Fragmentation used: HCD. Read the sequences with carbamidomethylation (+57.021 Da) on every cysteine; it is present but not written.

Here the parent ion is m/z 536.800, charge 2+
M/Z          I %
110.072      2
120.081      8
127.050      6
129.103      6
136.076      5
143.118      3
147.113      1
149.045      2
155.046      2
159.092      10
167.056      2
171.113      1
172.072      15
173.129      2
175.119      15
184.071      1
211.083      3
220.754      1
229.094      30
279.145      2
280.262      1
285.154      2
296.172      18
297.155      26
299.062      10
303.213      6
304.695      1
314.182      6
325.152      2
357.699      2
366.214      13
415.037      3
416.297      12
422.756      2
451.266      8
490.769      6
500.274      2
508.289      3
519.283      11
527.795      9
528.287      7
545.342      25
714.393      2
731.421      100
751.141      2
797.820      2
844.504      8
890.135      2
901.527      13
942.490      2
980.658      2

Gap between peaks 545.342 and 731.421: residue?
The separation is 186.079, consistent with tryptophan (W) at residue mass 186.079.

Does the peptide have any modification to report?
None to report.

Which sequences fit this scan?
GNGIWELKR [very strong]

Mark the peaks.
{"int GI-CO": 143.118, "b2-NH3": 155.046, "W immonium": 159.092, "int GI": 171.113, "b2": 172.072, "y1": 175.119, "b3-H2O": 211.083, "b3": 229.094, "int NGI": 285.154, "y2": 303.213, "b4-NH3": 325.152, "y5-NH3++": 357.699, "y5++": 366.214, "y3": 416.297, "y6++": 422.756, "y7++": 451.266, "y8++": 508.289, "precursor-H2O++": 527.795, "precursor-NH3++": 528.287, "y4": 545.342, "y5-NH3": 714.393, "y5": 731.421, "y6": 844.504, "y7": 901.527}

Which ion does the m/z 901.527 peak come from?
The ion at m/z 901.527 is y7, corresponding to the last 7 residues (GIWELKR), charge 1+.

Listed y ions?
y1, y2, y3, y4, y5, y6, y7 and y8.